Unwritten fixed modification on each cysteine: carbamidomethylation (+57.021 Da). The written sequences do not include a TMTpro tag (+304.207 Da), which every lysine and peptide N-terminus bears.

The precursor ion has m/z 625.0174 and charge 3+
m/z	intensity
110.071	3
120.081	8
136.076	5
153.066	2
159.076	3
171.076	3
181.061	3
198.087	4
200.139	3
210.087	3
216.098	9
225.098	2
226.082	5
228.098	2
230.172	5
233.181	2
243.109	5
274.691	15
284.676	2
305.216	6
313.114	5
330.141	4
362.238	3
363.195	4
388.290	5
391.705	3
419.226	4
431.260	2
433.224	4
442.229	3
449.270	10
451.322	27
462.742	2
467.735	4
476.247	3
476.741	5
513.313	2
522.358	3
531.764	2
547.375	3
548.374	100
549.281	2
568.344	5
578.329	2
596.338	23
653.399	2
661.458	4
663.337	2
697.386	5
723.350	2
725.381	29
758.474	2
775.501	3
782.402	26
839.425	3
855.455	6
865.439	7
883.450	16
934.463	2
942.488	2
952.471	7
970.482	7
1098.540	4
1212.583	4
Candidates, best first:
* GSFEGTSQNLPK - 0.99
Modifications: only the fixed ones | Chemical formula: C70[13C]14H135N17[15N]4O26 | Monoisotopic mass: 1872.0238 Da | Intensity explained: 76% | Cleavages seen: 11 of 11 | Source protein: Zinc finger CCHC domain-containing protein 9 (ZCCHC9, Q8N567) | Organism: Homo sapiens | Residues the ladder does not order: none
Fragment ions: 120.081 -> Imm-F | 159.076 -> int(GT) | 198.087 -> int(SQ-H2O) | 216.098 -> int(SQ) | 243.109 -> int(QN) | 274.691 -> y2²⁺ | 305.216 -> intact tag | 330.141 -> int(SQN) | 362.238 -> b1 | 431.260 -> b2-H2O | 449.270 -> b2 | 451.322 -> y1 | 548.374 -> y2 | 568.344 -> a3 | 578.329 -> b3-H2O | 596.338 -> b3 | 661.458 -> y3 | 697.386 -> a4 | 725.381 -> b4 | 758.474 -> y4-NH3 | 775.501 -> y4 | 782.402 -> b5 | 855.455 -> a6 | 865.439 -> b6-H2O | 883.450 -> b6 | 942.488 -> a7 | 952.471 -> b7-H2O | 970.482 -> b7 | 1098.540 -> b8 | 1212.583 -> b9

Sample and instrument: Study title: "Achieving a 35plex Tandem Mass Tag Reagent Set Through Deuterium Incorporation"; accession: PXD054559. Organism: Homo sapiens. Sample conditions: material: cells. The protease here was trypsin. Fragment ions were generated by HCD.